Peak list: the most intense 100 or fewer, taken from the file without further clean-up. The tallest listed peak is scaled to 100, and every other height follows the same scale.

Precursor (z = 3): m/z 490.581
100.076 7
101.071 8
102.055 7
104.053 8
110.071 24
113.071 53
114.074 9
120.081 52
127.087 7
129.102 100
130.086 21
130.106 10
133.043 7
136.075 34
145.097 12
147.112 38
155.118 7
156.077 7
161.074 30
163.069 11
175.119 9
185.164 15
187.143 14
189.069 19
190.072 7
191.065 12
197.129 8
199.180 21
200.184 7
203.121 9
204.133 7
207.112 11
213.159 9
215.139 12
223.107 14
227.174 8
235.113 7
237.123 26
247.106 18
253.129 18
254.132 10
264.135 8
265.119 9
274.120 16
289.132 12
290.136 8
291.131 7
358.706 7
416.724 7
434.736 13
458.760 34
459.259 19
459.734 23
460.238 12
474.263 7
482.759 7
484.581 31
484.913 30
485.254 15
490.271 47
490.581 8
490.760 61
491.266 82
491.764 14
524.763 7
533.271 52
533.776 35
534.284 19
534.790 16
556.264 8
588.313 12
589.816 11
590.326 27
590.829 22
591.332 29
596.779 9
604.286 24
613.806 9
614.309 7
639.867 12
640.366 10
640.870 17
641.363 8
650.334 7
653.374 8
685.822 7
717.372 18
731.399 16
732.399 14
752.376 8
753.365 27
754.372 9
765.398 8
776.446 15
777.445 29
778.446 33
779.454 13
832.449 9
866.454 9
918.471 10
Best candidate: QYIFSDKNNNVK [high]
Mods: none
Formula: C65H100N18O21
Intensity explained: 30%
Measured neutral mass: 1468.721 Da
Residues the ladder does not order: Q1-Y2, S5-D6, N9-V11
Annotated peaks:
101.071 → a1
120.081 → imm F
129.102 → y1-H2O
130.086 → y1-NH3
130.106 → y1-H2O isotope
136.075 → imm Y
147.112 → y1
264.135 → a2
274.120 → b2-H2O
358.706 → y6 2+
459.734 → y8 2+
460.238 → y8 2+ isotope
474.263 → y4
484.581 → precursor-H2O 3+
484.913 → precursor-H2O 3+ isotope
490.581 → precursor 3+
524.763 → y9-NH3 2+
533.271 → y9 2+
533.776 → y9 2+ isotope
588.313 → y5
589.816 → y10 2+
918.471 → y8

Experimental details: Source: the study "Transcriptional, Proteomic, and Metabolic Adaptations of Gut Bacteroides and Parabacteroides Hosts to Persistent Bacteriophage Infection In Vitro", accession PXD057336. Proteins were subjected to digestion with trypsin. The peptide ions were fragmented by HCD; the mass spectrometer was Orbitrap Exploris 480.